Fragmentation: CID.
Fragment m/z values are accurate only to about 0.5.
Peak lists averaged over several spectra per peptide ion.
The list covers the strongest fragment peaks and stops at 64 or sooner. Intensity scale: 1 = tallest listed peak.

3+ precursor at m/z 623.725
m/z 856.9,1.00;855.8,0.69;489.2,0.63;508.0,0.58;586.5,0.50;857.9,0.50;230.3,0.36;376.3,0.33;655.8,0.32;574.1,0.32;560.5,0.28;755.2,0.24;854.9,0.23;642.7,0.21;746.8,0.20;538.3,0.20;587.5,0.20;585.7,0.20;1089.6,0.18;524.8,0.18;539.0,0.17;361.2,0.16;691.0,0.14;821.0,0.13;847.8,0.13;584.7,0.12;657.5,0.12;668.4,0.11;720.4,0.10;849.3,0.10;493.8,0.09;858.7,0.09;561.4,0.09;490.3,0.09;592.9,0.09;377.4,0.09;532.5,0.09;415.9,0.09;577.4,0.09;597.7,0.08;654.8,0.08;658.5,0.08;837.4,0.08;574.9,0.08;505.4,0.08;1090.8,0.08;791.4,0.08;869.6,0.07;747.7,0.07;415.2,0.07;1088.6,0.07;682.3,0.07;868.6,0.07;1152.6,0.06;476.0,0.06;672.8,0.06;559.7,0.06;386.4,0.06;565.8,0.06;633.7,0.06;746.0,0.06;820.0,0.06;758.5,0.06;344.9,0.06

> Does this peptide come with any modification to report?
Yes, the peptide carries a TMT 6/10/11-plex tag on the N-terminus, a TMT 6/10/11-plex tag on K5 and a TMT 6/10/11-plex tag on K11.

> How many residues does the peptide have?
11 residues long.

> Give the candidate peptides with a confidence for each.
[+229.1629]-MQAPK[+229.1629]PTAPLK[+229.1629]
Certainty: 99%

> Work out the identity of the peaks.
y1 at 376.3 | y3 at 586.5 | y4 at 657.5 | y5 at 758.5 | y6 at 855.8 | y8^2+ at 655.8 | y10^2+ at 755.2 | b1 at 361.2 | b3 at 560.5 | b5^2+ at 508.0 | b8^2+ at 642.7 | y10-18^2+ at 746.0 | a3 at 532.5 | b2 or y2 at 489.2 | y9^2+ or b9^2+ at 691.0 | y1 M+1 at 377.4 | b3 M+1 at 561.4 | y3 M+1 at 587.5

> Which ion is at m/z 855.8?
The signal at m/z 855.8 corresponds to y6, namely the last 6 residues (PTAPLK), charge 1+.